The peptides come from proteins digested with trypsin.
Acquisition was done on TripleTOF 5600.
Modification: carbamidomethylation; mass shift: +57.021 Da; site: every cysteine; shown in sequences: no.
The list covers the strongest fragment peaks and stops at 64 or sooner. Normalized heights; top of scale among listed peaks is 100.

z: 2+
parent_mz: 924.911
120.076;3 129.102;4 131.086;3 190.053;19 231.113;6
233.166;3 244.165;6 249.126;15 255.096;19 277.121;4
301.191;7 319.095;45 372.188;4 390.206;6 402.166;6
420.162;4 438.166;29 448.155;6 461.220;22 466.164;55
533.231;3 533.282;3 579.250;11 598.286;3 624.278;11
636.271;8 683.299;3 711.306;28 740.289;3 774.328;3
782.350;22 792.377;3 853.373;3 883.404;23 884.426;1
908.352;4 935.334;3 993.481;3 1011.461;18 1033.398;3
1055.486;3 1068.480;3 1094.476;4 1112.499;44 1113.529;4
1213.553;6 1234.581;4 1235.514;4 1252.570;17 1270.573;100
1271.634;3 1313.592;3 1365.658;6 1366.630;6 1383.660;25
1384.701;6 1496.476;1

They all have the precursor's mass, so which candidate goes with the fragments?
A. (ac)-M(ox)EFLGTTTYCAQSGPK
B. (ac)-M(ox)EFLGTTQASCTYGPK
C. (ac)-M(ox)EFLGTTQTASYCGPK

C. Matched ions (b and y): 12 for A, 13 for B and 17 for C.

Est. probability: 99%
Fragment assignments: [(244.17, "y2+"), (301.19, "y3+"), (461.22, "y4+"), (624.28, "y5+"), (711.31, "y6+"), (782.35, "y7+"), (883.40, "y8+"), (1011.46, "y9+"), (1112.50, "y10+"), (1213.55, "y11+"), (1270.57, "y12+"), (1383.66, "y13+"), (190.05, "b1+"), (319.10, "b2+"), (466.16, "b3+"), (579.25, "b4+"), (636.27, "b5+"), (129.10, "y1-H2O+"), (1094.48, "y10-H2O+"), (598.29, "y11-H2O++"), (1252.57, "y12-H2O+"), (1365.66, "y13-H2O+"), (1366.63, "y13-NH3+"), (255.10, "b2-CH4SO+"), (402.17, "b3-CH4SO+"), (448.16, "b3-H2O+"), (438.17, "a3+"), (390.21, "internal EFL")]